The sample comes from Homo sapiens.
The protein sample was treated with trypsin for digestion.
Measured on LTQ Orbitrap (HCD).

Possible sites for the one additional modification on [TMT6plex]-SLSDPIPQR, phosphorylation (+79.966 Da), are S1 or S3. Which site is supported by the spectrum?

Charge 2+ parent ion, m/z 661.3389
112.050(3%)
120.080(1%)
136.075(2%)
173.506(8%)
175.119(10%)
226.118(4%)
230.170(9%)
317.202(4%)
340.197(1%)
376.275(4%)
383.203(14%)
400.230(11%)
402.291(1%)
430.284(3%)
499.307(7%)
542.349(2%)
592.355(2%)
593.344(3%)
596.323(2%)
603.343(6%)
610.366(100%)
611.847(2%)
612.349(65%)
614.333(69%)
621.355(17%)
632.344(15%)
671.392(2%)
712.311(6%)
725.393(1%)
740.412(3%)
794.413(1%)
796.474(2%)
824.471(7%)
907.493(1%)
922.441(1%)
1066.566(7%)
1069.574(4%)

S3 accounts for b1 at 317.202 and b2 at 430.284, which S1 cannot do. The location is S3: [TMT6plex]-SLS[Phospho]DPIPQR.

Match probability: 0.99
Interpreted peaks: y5 (610.366), b4-98 (614.333), p-98^2 (612.349), y3-17 (383.203), y3 (400.230), y1 (175.119), cleaved tag (230.170), b3-98 (499.307), b6-98 (824.471), b4 (712.311), b1 (317.202), int PQ (226.118), b2 (430.284), y5-17 (593.344), y6 (725.393), b6 (922.441), y7-98 (794.413), a2 (402.291), y8-98 (907.493)